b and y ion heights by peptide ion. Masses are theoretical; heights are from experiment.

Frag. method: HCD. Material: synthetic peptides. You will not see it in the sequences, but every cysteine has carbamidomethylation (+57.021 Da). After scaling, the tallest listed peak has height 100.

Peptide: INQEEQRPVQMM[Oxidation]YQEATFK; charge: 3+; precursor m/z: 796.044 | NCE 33
> 1488.686 21 <y12>
> 1164.506 28 <y9>
> 1137.020 37 <y18++>
> 1079.998 34 <y17++>
> 1033.466 26 <y8>
> 1015.969 86 <y16++>
> 951.448 53 <y15++>
> 898.438 20 <b7>
> 886.927 29 <y14++>
> 886.430 72 <y7>
> 822.897 25 <y13++>
> 723.367 35 <y6>
> 595.309 34 <y5>
> 485.235 28 <b4>
> 466.266 54 <y4>
> 395.229 65 <y3>
> 356.193 26 <b3>
> 294.181 58 <y2>
> 228.134 81 <b2>
> 147.113 100 <y1>

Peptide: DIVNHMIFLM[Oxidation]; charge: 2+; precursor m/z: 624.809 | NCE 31
> 1083.566 8 <b9>
> 1020.501 4 <y8>
> 970.482 34 <b8>
> 921.432 2 <y7>
> 823.413 36 <b7>
> 807.389 3 <y6>
> 710.329 32 <b6>
> 579.289 16 <b5>
> 442.230 1 <b4>
> 426.206 13 <y3>
> 328.187 2 <b3>
> 279.137 40 <y2>
> 229.118 10 <b2>
> 166.053 100 <y1>

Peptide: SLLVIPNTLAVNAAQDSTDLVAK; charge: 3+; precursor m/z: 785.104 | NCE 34
> 1515.801 3 <y15>
> 1402.717 14 <y14>
> 1331.680 13 <y13>
> 1232.612 30 <y12>
> 1118.569 20 <y11>
> 1047.532 31 <y10>
> 1022.624 4 <b10>
> 976.495 24 <y9>
> 951.587 3 <b9>
> 914.476 5 <y18++>
> 848.436 31 <y8>
> 733.409 17 <y7>
> 646.377 6 <y6>
> 545.329 5 <y5>
> 526.360 11 <b5>
> 430.302 13 <y4>
> 413.276 47 <b4>
> 317.218 11 <y3>
> 314.207 100 <b3>
> 218.150 19 <y2>
> 201.123 55 <b2>
> 147.113 11 <y1>